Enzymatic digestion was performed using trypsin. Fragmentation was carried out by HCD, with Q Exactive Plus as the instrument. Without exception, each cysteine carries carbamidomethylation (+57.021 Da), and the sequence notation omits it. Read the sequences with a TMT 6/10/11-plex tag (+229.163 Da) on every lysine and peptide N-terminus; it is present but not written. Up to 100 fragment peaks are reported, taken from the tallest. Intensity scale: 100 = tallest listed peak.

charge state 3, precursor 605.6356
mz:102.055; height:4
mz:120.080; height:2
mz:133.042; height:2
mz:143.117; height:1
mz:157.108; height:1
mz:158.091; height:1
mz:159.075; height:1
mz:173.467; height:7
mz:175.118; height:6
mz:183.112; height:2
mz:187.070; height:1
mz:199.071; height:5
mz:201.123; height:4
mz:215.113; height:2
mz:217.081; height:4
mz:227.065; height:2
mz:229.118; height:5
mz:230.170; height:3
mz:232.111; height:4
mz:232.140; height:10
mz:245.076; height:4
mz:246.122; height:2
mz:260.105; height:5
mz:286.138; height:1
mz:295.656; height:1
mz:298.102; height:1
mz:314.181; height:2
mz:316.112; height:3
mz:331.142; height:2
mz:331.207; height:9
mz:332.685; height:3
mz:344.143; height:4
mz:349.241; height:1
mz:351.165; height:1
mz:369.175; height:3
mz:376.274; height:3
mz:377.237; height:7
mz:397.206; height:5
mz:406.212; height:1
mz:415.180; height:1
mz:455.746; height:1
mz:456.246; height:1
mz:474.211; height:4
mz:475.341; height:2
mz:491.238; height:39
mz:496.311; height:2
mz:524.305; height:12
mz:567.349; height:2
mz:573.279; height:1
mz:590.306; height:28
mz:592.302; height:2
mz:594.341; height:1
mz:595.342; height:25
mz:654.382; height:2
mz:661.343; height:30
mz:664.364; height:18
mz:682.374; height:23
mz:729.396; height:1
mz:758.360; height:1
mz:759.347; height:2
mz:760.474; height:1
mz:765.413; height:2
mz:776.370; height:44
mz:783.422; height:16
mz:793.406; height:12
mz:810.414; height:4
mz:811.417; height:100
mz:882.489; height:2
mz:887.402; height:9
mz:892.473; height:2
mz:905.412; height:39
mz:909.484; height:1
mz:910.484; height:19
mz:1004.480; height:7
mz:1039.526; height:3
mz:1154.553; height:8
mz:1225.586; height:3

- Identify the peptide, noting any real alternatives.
  FFASEVEDAVCVGR
ID confidence: 99%

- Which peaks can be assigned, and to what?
  b5 811.417, y7 776.370, y4 491.238, y8 905.412, y6 661.343, y5 590.306, b3 595.342, b4 682.374, b6 910.484, b4-H2O 664.364, a5 783.422, b5-H2O 793.406, b2 524.305, y2 232.140, y3 331.207, y8-H2O 887.402, b8 1154.553, b1 377.237, y9 1004.480, y1 175.118, internal-SE-H2O 199.071, internal-EV 229.118, internal-VC 260.105, internal-VED 344.143, internal-ED 245.076, internal-SE 217.081, y4-NH3 474.211, internal-EV-CO 201.123, imm(E) 102.055, internal-VC-CO 232.111, b9 1225.586, whole tag 230.170, b7 1039.526, internal-EDA 316.112, a3 567.349, a6 882.489, a4 654.382, internal-ED-H2O 227.065, b6-H2O 892.473, imm(F) 120.080, imm(C(cam)) 133.042, a2 496.311, y3-NH3 314.181, y2-NH3 215.113, internal-AVC 331.142, y7-NH3 759.347, y4^2+ 246.122, internal-EDA-H2O 298.102, y7-H2O 758.360, internal-DAV 286.138, internal-DA 187.070, internal-AS 159.075, internal-VEDA 415.180, a1 349.241, y1-NH3 158.091, y5-NH3 573.279, y1-H2O 157.108, y5^2+ 295.656

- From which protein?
  Acetoacetate-CoA ligase-like protein (CTHT_0026510, G0S6K2, Chaetomium thermophilum), residues 571 to 584.

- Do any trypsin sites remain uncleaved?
  The peptide contains none.

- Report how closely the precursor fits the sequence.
  We calculate m/z 605.6363, so the error is -1.2 ppm.